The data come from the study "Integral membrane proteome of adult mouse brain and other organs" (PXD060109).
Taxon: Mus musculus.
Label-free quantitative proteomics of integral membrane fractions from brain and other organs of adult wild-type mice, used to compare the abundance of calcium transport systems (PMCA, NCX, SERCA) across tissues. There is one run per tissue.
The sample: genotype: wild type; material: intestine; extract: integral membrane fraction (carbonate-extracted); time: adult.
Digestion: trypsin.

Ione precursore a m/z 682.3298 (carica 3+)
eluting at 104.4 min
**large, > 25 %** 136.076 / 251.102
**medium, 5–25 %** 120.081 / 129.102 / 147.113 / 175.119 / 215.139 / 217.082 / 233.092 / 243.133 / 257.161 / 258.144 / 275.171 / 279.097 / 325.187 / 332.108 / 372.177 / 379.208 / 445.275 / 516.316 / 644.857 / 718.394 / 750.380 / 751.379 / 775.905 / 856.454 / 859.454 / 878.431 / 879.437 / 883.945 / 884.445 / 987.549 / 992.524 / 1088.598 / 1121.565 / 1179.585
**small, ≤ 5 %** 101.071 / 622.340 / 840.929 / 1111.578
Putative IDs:
1. DYSEDFSLTKDDIAGIQK (confidence 0.99)
Elemental formula: C89H137N21O34
Precursor error: +1.9 ppm
Bond coverage: 11 of 17
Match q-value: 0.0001
From protein: Matrilysin (Mmp7, Q10738)
Location: 239-256
Organism: Mus musculus
Observed mass: 2043.968 Da
Order taken from the database: D1-Y2, S3-E4, S7-L8, D11-I13, G15-I16
Peak annotations:
* 251.102 = a2
* 136.076 = immonium Y
* 884.445 = y16(2+) M+1
* 883.945 = y16(2+)
* 129.102 = y1-18
* 215.139 = LT internal
* 279.097 = b2
* 120.081 = immonium F
* 332.108 = SED internal
* 1088.598 = y10
* 258.144 = y2-17
* 775.905 = y14(2+)
* 275.171 = y2
* 516.316 = y5
* 859.454 = y8
* 147.113 = y1
* 445.275 = y4
* 987.549 = y9
* 718.394 = y13(2+)
* 257.161 = y2-18
* 644.857 = y12(2+)
* 217.082 = SE internal
* 101.071 = immonium Q
Probable second peptide in the scan: LEELQELEFGR, charge 2, m/z 681.85; its peaks: y1 175.119, b2 243.133, b3 372.177, y3 379.208, y6 750.380, y7 878.431